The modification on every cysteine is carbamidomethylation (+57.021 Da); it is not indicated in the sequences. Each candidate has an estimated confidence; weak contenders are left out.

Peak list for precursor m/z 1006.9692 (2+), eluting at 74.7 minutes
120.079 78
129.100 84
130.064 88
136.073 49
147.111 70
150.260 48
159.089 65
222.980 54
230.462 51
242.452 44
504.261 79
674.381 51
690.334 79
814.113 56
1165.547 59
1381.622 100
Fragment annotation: 147.111 y1 | 504.261 y4 | 690.334 y5 | 1165.547 y9 | 1381.622 y11 | 129.100 y1-H2O | 159.089 imm(W)
Best candidate: LGTCSIDTTCTIWDIEK (90%)
Calculated mass: 2011.9231 Da
Matched intensity: 51%
Order not shown by the fragments: L1-I6, D7-T8, T9-I12, D14-E16

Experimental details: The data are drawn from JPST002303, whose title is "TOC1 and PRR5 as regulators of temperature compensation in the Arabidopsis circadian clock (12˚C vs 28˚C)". Sample origin: Arabidopsis thaliana. The study asks how the Arabidopsis circadian clock keeps a period near 24 h across ambient temperatures, focusing on the clock proteins TOC1 and PRR5 and their temperature-dependent degradation by the E3 ligase LKP2. These proteomics runs compare plants at 12 °C and 28 °C. Protein digestion was performed with trypsin. Acquired on Orbitrap Exploris 480 with HCD.